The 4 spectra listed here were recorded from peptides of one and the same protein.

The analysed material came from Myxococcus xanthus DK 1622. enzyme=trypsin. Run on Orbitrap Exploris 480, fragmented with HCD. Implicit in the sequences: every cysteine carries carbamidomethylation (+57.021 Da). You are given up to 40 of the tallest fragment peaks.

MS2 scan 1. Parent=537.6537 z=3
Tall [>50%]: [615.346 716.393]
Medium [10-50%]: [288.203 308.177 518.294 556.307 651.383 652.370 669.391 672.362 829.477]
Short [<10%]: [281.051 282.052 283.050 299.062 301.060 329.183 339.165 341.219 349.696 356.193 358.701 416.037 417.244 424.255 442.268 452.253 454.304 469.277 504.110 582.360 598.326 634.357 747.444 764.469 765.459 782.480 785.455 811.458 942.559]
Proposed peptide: TVQLNLLITPTELR (confidence 0.99)
Fragment annotation: 615.346 y5 | 716.393 y6 | 829.477 y7 | 308.177 y5^2 | 669.391 b6 | 288.203 y2 | 651.383 b6-H2O | 518.294 y4 | 556.307 b5 | 652.370 b6-NH3 | 358.701 y6^2 | 329.183 b3 | 341.219 int(VQL) | 942.559 y8 | 356.193 int(QLN) | 782.480 b7 | 764.469 b7-H2O | 765.459 b7-NH3 | 469.277 int(QLNL) | 811.458 y7-H2O | 424.255 b4-H2O | 417.244 y3 | 442.268 b4 | 598.326 y5-NH3 | 349.696 y6-H2O^2 | 454.304 int(LNLL)

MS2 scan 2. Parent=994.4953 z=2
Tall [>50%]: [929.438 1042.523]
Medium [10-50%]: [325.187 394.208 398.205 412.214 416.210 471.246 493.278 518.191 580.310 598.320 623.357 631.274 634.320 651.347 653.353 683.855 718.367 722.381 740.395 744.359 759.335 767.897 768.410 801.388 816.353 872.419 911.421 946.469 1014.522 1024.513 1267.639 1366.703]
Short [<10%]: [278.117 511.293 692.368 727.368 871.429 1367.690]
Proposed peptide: IIDECIGAGLPQVSVSAAMG (confidence 0.99)
Fragment annotation: 1042.523 b10 | 929.438 b9 | 946.469 y10 | 325.187 int(PQV) | 872.419 b8 | 744.359 b6 | 631.274 b5 | 518.191 int(IDEC) | 1267.639 b12 | 1024.513 b10-H2O | 1366.703 b13 | 598.320 int(PQVSVS) | 801.388 b7 | 471.246 b4 | 1014.522 a10 | 911.421 b9-H2O | 278.117 y3

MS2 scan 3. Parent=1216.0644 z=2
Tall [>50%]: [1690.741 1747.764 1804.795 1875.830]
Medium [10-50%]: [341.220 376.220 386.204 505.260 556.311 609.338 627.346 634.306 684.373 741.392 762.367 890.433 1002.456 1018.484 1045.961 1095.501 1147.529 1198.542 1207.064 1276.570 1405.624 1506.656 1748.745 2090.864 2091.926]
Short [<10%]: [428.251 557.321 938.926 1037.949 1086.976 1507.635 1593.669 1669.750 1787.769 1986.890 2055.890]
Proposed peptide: LQVSQAGGPSTEEEQQQEEQTK (confidence 0.99)
Fragment annotation: 1804.795 y16 | 1690.741 y14 | 1875.830 y17 | 1747.764 y15 | 627.346 b6 | 1045.961 y19^2 | 1207.064 precursor-H2O^2 | 341.220 b3 | 1095.501 y20^2 | 505.260 y4 | 634.306 y5 | 762.367 y6 | 741.392 b8 | 1405.624 y11 | 1147.529 y9 | 1018.484 y8 | 1276.570 y10 | 684.373 b7 | 1506.656 y12 | 890.433 y7 | 376.220 y3 | 556.311 b5 | 609.338 b6-H2O | 386.204 int(VSQA) | 1002.456 y18^2 | 1086.976 y20-NH3^2 | 1986.890 y18-NH3 | 1593.669 y13 | 1787.769 y16-NH3 | 2055.890 b19 | 1669.750 b16 | 428.251 b4

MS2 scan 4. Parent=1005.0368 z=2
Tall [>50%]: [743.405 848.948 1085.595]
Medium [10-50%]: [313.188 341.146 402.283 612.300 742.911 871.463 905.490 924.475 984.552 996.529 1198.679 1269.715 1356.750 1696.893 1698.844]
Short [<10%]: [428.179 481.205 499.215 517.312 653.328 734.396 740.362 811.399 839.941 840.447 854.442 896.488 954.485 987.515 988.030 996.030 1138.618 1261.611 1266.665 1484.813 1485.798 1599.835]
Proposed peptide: AQLPDQSAITLQPEDKVR (confidence 0.99)
Fragment annotation: 848.948 y15^2 | 743.405 y6 | 1085.595 y9 | 1696.893 y15 | 905.490 y16^2 | 871.463 y7 | 1198.679 y10 | 1356.750 y12 | 1269.715 y11 | 313.188 b3 | 402.283 y3 | 984.552 y8 | 341.146 int(PDQ) | 742.911 y13^2 | 996.529 precursor-NH3^2 | 612.300 int(PDQSAI) | 924.475 b9 | 811.399 b8 | 1484.813 y13 | 499.215 int(PDQSA) | 1266.665 b12 | 840.447 y15-NH3^2 | 428.179 int(PDQS) | 653.328 b6 | 734.396 y13-NH3^2 | 996.030 precursor-H2O^2 | 517.312 y4 | 854.442 y7-NH3 | 1599.835 y14 | 839.941 y15-H2O^2 | 740.362 b7 | 896.488 y16-H2O^2 | 1138.618 b11

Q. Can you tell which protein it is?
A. Biopolymer transport protein, ExbD/TolR family (MXAN_6861, Q1CX95).

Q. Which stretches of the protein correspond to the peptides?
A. LQVSQAGGPSTEEEQQQEEQTK (49-70), TVQLNLLITPTELR (71-84), AQLPDQSAITLQPEDKVR (119-136), IIDECIGAGLPQVSVSAAMG (143-162).

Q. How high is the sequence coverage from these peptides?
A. The protein has 162 residues and they cover 74 of them (46%).